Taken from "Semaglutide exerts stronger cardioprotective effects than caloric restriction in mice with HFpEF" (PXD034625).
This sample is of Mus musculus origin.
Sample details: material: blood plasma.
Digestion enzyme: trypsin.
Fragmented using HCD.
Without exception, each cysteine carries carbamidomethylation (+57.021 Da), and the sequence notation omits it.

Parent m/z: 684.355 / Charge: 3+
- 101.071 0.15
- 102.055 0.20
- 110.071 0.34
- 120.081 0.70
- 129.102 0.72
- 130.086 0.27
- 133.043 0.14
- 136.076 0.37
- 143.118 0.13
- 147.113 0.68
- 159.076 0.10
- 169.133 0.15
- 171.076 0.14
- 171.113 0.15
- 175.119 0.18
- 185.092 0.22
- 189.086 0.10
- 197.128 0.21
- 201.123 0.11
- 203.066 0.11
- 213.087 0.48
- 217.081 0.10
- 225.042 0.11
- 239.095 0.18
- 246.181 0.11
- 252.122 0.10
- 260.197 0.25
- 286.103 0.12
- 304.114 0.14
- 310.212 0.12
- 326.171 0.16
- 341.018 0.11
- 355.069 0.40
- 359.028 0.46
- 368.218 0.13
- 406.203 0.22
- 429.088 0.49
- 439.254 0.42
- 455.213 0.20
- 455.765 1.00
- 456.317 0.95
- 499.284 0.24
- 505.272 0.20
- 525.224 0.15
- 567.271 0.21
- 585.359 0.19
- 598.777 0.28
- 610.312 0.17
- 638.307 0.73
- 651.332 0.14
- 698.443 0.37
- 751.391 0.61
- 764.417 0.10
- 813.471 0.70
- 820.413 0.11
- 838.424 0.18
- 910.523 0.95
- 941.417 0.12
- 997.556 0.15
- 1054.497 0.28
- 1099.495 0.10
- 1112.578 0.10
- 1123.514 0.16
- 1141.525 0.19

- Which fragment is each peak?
  102.06 → imm E
110.07 → imm H
129.10 → y_1-H2O
130.09 → y_1-NH3
133.04 → imm C(cam)
143.12 → a_2
147.11 → y_1
169.13 → int PV-CO
171.08 → int ST-H2O
171.11 → b_2
185.09 → int SP
189.09 → int ST
197.13 → int PV
201.12 → int IS
203.07 → int DS
213.09 → int PD
217.08 → int TD
260.20 → y_2
286.10 → int STD-H2O
304.11 → int STD
310.21 → int PVL
326.17 → int PDL
439.25 → int LEPV
455.21 → int PDLE
455.77 → y_8²⁺
456.32 → y_4
499.28 → y_9²⁺
567.27 → b_5
585.36 → y_5
610.31 → a_6
638.31 → b_6
651.33 → int PDLEPV
698.44 → y_6
751.39 → b_7
813.47 → y_7
820.41 → b_8-H2O
838.42 → b_8
910.52 → y_8
997.56 → y_9
1054.50 → b_10
1112.58 → y_10
1123.51 → b_11-H2O
1141.53 → b_11

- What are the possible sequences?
  IGCVHAISTDSPDLEPVLK
How sure: 0.99

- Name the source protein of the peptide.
  Kininogen-1 (Kng1, O08677), residues 142 to 160.

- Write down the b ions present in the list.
  b2, b5, b6, b7, b8, b10 and b11.